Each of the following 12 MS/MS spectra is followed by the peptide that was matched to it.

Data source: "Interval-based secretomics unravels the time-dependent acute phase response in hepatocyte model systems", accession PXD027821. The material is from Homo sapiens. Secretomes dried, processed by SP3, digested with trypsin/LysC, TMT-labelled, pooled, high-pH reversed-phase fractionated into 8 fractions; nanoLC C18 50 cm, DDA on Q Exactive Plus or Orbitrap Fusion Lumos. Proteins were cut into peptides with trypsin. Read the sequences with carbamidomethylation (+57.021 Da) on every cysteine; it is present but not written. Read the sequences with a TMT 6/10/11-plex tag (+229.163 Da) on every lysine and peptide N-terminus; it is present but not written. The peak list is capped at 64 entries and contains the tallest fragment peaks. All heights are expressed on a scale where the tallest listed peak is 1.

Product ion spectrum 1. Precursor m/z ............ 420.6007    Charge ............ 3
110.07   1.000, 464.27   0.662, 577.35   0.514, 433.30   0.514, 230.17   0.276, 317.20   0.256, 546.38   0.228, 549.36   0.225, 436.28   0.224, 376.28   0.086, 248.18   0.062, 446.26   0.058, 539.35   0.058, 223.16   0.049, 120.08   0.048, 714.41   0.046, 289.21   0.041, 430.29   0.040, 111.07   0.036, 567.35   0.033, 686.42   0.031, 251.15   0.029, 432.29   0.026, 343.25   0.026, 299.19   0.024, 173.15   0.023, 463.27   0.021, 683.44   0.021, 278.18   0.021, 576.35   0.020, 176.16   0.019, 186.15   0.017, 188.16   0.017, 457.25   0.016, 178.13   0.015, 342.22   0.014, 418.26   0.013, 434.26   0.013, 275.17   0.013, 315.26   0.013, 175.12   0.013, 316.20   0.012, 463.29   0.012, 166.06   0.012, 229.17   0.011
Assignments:
376.28	y1+ +K
433.30	y2+ +G
546.38	y3+ +I
683.44	y4+ +H
342.22	y4++
317.20	b1+ +S
464.27	b2+ +F
577.35	b3+ +L
714.41	b4+ +H
446.26	b2-H2O+
289.21	a1+
436.28	a2+
549.36	a3+
686.42	a4+
223.16	LH-CO internal
251.15	LH internal
110.07	Imm-H
120.08	Imm-F
230.17	cleaved tag
111.07	Imm-H 13C
Match: SFLHIGK, 99%

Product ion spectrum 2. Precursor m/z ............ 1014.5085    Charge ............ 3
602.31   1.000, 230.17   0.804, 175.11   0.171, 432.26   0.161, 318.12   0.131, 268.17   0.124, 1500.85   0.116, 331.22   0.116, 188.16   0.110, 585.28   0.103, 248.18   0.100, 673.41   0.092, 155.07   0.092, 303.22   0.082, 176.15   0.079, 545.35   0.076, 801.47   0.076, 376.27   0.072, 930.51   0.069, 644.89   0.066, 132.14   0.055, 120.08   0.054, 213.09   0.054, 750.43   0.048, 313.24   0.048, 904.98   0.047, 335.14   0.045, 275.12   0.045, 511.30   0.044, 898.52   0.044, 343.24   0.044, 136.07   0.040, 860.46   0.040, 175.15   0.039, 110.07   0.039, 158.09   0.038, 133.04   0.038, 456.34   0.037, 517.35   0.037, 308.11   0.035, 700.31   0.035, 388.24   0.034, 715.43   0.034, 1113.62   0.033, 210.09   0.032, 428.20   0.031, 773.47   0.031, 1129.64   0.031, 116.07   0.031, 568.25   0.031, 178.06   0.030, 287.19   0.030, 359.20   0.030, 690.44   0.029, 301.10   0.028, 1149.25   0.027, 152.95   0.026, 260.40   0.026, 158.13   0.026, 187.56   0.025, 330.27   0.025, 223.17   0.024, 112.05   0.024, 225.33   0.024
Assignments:
602.31	y5+
331.22	b1+ +T
432.26	b2+ +T
545.35	b3+ +L
673.41	b4+ +Q
801.47	b5+ +Q
930.51	b6+ +E
750.43	b9++ +KPD
318.12	y2-NH3+
585.28	y5-NH3+
700.31	y6-NH3+
303.22	a1+
517.35	a3+
773.47	a5+
268.17	PGI internal
428.20	PGIC internal
568.25	FCFL internal
230.17	cleaved tag
Match: TTLQQEKPDFCFLEEDPGICR, 90%

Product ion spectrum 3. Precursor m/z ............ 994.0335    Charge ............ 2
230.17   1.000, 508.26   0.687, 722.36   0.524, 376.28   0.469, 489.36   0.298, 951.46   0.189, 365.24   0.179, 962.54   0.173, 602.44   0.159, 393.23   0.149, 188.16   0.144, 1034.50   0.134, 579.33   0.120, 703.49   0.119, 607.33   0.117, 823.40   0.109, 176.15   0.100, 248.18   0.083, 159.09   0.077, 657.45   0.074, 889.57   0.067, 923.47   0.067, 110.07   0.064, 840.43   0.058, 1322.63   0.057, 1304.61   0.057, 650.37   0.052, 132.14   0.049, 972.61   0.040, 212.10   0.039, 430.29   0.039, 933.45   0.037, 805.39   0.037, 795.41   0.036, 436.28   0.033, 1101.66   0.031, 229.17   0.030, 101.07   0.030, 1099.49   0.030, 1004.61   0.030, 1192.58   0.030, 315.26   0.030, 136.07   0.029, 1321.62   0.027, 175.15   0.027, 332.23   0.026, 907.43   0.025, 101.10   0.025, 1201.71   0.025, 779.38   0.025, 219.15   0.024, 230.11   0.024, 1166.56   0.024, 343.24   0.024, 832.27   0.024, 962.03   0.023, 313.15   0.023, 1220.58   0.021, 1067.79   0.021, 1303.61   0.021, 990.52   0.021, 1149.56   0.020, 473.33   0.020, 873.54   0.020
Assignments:
376.28	y1+ +K
489.36	y2+ +L
602.44	y3+ +I
703.49	y4+ +T
889.57	y5+ +W
393.23	b1+ +Y
508.26	b2+ +D
607.33	b3+ +V
722.36	b4+ +D
823.40	b5+ +T
951.46	b6+ +Q
972.61	y6-CH4SO+
1201.71	y8-CH4SO+
805.39	b5-H2O+
933.45	b6-H2O+
1034.50	b7-CH4SO+
1220.58	b8-CH4SO+
1321.62	b9-CH4SO+
365.24	a1+
579.33	a3+
795.41	a5+
923.47	a6+
962.03	precursor-CH4SO++
212.10	TQ-H2O internal
230.11	TQ internal
230.17	cleaved tag
Match: YDVDTQM[Oxidation]WTILK, 99%

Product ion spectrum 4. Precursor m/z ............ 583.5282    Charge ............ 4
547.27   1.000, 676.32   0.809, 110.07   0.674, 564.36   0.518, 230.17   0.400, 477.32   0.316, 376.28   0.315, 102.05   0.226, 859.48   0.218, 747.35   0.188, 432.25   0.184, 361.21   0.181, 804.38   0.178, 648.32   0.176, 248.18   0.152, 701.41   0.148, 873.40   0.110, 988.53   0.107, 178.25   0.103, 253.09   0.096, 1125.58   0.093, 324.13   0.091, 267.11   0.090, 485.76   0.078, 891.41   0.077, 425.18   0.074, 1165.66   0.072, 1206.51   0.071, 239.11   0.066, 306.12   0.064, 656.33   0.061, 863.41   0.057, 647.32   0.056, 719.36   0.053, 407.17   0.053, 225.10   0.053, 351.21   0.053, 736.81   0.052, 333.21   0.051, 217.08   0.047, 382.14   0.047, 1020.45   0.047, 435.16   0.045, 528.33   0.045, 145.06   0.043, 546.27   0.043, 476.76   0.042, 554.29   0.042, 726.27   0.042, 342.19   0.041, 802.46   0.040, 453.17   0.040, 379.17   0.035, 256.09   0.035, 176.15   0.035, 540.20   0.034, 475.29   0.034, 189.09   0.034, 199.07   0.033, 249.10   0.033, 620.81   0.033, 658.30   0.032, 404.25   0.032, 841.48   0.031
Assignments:
376.28	y1+ +K
477.32	y2+ +T
564.36	y3+ +S
701.41	y4+ +H
351.21	y4++
802.46	y5+ +T
859.48	y6+ +G
988.53	y7+ +E
1125.58	y8+ +H
620.81	y9++ +D
656.33	y10++ +A
361.21	b1+ +M
432.25	b2+ +A
547.27	b3+ +D
676.32	b4+ +E
747.35	b5+ +A
804.38	b6+ +G
891.41	b7+ +S
1020.45	b8+ +E
1206.51	b10+ +AD
736.81	b12++ +HE
841.48	y6-H2O+
485.76	y7-H2O++
554.29	y8-H2O++
647.32	y10-H2O++
658.30	b4-H2O+
873.40	b7-H2O+
404.25	a2+
648.32	a4+
719.36	a5+
863.41	a7+
189.09	ST internal
199.07	SE-H2O internal
217.08	SE internal
225.10	HS internal
239.11	TH internal
249.10	HE-H2O internal
253.09	DH internal
267.11	HE internal
324.13	ADH internal
382.14	DHE internal
425.18	HEGT internal
453.17	EADH internal
102.05	Imm-E
110.07	Imm-H
230.17	cleaved tag
Match: MADEAGSEADHEGTHSTK, 99%

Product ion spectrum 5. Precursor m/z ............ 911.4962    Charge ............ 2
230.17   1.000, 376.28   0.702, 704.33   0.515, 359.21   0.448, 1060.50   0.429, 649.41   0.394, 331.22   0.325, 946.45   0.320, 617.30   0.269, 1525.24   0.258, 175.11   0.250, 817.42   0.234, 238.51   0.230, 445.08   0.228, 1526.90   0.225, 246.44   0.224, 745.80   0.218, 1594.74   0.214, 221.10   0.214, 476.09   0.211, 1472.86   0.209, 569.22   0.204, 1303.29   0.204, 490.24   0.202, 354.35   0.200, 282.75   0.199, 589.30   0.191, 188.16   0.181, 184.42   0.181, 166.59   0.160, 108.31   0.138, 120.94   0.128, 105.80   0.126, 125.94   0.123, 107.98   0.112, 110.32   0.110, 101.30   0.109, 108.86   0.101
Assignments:
376.28	y1+ +K
649.41	y4+ +SSV
359.21	b1+ +E
617.30	b3+ +EE
704.33	b4+ +S
817.42	b5+ +L
946.45	b6+ +E
1060.50	b7+ +N
331.22	a1+
589.30	a3+
230.17	cleaved tag
Match: EEESLENISSVK, 99%

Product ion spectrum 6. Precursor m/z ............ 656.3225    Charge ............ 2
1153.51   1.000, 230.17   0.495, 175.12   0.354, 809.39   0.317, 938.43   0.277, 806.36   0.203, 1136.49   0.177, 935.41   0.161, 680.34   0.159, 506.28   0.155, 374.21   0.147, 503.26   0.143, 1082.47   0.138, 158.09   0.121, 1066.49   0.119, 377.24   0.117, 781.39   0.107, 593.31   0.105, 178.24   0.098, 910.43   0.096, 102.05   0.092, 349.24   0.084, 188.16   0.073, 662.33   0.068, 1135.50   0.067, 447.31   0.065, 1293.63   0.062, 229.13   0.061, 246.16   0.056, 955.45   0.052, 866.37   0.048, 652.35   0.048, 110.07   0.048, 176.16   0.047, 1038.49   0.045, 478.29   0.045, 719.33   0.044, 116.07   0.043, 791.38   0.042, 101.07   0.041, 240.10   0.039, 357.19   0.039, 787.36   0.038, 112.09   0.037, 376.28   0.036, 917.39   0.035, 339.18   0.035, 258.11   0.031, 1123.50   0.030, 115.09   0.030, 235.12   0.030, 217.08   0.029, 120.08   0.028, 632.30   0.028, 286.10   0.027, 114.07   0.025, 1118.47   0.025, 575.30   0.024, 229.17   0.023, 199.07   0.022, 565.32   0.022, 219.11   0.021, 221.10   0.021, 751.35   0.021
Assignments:
175.12	y1+ +R
246.16	y2+ +A
374.21	y3+ +Q
503.26	y4+ +E
632.30	y5+ +E
719.33	y6+ +S
806.36	y7+ +S
935.41	y8+ +E
377.24	b1+ +F
506.28	b2+ +E
593.31	b3+ +S
680.34	b4+ +S
809.39	b5+ +E
938.43	b6+ +E
1066.49	b7+ +Q
158.09	y1-NH3+
229.13	y2-NH3+
357.19	y3-NH3+
917.39	y8-H2O+
575.30	b3-H2O+
662.33	b4-H2O+
791.38	b5-H2O+
349.24	a1+
478.29	a2+
565.32	a3+
652.35	a4+
781.39	a5+
910.43	a6+
1038.49	a7+
199.07	ES-H2O internal
217.08	ES internal
240.10	EQ-H2O internal
258.11	EQ internal
101.07	Imm-Q
102.05	Imm-E
112.09	Imm-R-NH3
120.08	Imm-F
230.17	cleaved tag
Match: FESSEEQAR, 99%

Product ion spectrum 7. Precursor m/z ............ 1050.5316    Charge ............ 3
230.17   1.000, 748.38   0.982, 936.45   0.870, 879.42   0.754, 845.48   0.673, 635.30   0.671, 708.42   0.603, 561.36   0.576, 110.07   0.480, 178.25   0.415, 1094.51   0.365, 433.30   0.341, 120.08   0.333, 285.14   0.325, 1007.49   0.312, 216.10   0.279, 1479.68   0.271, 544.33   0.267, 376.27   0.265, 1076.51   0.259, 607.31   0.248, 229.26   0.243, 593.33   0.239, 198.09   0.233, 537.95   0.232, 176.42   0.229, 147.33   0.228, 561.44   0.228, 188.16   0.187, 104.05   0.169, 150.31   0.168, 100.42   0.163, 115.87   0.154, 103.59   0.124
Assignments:
376.27	y1+ +K
433.30	y2+ +G
561.36	y3+ +Q
708.42	y4+ +F
845.48	y5+ +H
635.30	b4+
748.38	b5+ +L
879.42	b6+ +M
936.45	b7+ +G
1007.49	b8+ +A
1094.51	b9+ +S
544.33	y3-NH3+
1076.51	b9-H2O+
607.31	a4+
198.09	NT-H2O internal
216.10	NT internal
285.14	HF internal
230.17	cleaved tag
Match: TGCSLMGASVDSTLAFNTYVHFQGK, 90%

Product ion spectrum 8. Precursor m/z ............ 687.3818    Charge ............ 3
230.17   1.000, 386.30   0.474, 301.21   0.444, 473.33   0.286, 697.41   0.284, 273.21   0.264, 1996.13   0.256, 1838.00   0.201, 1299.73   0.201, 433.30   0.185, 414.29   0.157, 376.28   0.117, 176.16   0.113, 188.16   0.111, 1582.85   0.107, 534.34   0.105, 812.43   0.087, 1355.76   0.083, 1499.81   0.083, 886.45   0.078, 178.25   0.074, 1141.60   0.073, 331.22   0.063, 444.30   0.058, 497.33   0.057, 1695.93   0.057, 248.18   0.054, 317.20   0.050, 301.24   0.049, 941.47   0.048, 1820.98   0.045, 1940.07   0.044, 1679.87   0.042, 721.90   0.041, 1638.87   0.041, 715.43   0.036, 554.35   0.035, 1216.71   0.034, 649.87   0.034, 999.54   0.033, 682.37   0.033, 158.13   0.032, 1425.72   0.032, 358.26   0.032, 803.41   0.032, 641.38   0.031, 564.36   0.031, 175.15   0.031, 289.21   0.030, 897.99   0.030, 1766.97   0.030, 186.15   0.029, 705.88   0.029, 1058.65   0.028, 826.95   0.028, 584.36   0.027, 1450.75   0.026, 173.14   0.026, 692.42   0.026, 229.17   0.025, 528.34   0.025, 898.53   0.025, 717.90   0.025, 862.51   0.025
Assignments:
376.28	y1+ +K
433.30	y2+ +G
534.34	y3+ +T
697.41	y4+ +Y
812.43	y5+ +D
941.47	y6+ +E
649.87	y7++ +K
1355.76	y8+ +G
721.90	y9++ +S
1499.81	y10+ +G
301.21	b1+ +A
414.29	b2+ +I
682.37	b9++
358.26	y1-H2O+
1582.85	y11-CH4SO+
1695.93	y12-CH4SO+
497.33	b3-CH4SO+
554.35	b4-CH4SO+
641.38	b5-CH4SO+
1299.73	b9-CH4SO+
273.21	a1+
386.30	a2+
230.17	cleaved tag
Match: AIM[Oxidation]GSGKEDYTGK, 99%

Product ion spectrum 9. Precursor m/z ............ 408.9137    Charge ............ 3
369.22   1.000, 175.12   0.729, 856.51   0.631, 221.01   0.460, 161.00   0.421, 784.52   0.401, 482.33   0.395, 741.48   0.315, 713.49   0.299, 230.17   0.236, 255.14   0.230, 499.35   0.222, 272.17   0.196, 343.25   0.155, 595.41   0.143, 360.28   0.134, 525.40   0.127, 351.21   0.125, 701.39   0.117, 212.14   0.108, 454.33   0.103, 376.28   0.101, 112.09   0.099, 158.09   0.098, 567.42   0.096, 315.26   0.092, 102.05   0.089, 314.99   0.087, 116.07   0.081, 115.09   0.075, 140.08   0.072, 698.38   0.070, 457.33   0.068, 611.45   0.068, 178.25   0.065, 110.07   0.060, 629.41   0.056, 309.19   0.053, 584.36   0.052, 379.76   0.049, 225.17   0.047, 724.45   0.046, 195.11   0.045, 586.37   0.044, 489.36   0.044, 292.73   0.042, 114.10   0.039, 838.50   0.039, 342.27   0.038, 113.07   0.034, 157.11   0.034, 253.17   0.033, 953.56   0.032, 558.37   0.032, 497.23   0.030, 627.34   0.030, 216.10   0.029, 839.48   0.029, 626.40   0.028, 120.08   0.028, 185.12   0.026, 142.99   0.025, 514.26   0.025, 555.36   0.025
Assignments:
175.12	y1+ +R
272.17	y2+ +P
369.22	y3+ +P
185.12	y3++
343.25	b1+ +I
499.35	b2+ +R
741.48	b4+ +IE
856.51	b5+ +D
953.56	b6+ +P
157.11	y1-H2O+
158.09	y1-NH3+
255.14	y2-NH3+
351.21	y3-H2O+
482.33	b2-NH3+
595.41	b3-NH3+
724.45	b4-NH3+
838.50	b5-H2O+
839.48	b5-NH3+
315.26	a1+
713.49	a4+
195.11	PP internal
514.26	RIED internal
102.05	Imm-E
112.09	Imm-R-NH3
230.17	cleaved tag
Match: IRIEDPPR, 99%

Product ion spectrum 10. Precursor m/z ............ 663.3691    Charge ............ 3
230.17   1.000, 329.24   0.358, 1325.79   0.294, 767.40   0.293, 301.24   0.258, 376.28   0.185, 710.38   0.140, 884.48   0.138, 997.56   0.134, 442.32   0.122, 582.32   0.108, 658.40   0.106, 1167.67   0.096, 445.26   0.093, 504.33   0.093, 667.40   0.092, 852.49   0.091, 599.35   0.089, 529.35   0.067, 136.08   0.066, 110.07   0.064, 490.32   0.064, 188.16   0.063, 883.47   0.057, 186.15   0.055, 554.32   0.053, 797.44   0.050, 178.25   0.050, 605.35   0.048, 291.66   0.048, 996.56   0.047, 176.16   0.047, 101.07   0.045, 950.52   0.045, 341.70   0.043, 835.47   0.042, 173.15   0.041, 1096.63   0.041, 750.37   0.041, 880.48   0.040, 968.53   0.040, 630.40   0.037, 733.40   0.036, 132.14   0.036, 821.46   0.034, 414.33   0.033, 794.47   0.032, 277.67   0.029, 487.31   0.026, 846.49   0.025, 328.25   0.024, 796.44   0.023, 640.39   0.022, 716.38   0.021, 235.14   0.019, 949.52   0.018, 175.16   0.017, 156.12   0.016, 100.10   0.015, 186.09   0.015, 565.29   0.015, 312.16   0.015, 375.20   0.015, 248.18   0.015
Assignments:
376.28	y1+ +K
490.32	y2+ +N
605.35	y3+ +D
733.40	y4+ +Q
846.49	y5+ +L
445.26	b2+ +TN
582.32	b3+ +H
291.66	b3++
710.38	b4+ +Q
767.40	b5+ +G
880.48	b6+ +I
716.38	y4-NH3+
565.29	b3-NH3+
750.37	b5-NH3+
375.20	b5-H2O++
554.32	a3+
852.49	a6+
101.07	Imm-Q
110.07	Imm-H
136.08	Imm-Y
230.17	cleaved tag
Match: TNHQGIYVLQDNK, 99%

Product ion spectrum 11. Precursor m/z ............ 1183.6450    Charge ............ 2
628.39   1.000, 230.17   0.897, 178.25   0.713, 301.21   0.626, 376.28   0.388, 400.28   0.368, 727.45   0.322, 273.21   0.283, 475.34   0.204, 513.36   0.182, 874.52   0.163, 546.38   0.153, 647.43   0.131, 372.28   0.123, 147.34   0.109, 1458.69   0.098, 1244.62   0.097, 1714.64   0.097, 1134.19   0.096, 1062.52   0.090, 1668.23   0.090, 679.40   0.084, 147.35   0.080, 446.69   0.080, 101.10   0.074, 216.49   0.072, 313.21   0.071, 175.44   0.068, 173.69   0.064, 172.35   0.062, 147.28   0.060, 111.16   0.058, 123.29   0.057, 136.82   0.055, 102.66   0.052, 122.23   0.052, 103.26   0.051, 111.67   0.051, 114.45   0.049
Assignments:
376.28	y1+ +K
475.34	y2+ +V
546.38	y3+ +A
647.43	y4+ +T
301.21	b1+ +A
400.28	b2+ +V
513.36	b3+ +L
628.39	b4+ +D
727.45	b5+ +V
874.52	b6+ +F
273.21	a1+
372.28	a2+
230.17	cleaved tag
Match: AVLDVFEEGTEASAATAVK, 99%

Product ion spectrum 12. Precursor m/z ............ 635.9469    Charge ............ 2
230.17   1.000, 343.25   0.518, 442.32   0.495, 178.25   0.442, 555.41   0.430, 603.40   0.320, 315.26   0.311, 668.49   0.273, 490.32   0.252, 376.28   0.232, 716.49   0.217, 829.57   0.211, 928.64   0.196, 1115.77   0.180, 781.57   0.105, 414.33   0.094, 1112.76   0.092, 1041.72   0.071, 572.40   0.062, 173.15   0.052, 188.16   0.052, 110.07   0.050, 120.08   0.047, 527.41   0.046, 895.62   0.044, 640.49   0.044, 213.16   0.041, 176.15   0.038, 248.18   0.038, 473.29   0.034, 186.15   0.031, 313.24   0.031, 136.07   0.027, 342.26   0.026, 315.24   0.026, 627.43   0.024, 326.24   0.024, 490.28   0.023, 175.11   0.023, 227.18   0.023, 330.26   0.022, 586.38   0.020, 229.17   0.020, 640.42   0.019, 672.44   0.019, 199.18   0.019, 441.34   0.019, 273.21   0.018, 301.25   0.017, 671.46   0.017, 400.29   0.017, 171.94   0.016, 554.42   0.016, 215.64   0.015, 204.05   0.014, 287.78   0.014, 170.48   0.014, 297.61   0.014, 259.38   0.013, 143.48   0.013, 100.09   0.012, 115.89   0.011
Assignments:
376.28	y1+ +K
490.32	y2+ +N
603.40	y3+ +L
716.49	y4+ +I
829.57	y5+ +L
928.64	y6+ +V
343.25	b1+ +L
442.32	b2+ +V
555.41	b3+ +L
668.49	b4+ +I
781.57	b5+ +L
895.62	b6+ +N
473.29	y2-NH3+
586.38	y3-NH3+
315.26	a1+
414.33	a2+
527.41	a3+
640.49	a4+
627.43	precursor-NH3++
199.18	LI-CO internal
213.16	VL internal
227.18	LI internal
326.24	VLI internal
230.17	cleaved tag
Match: LVLILNK, 95%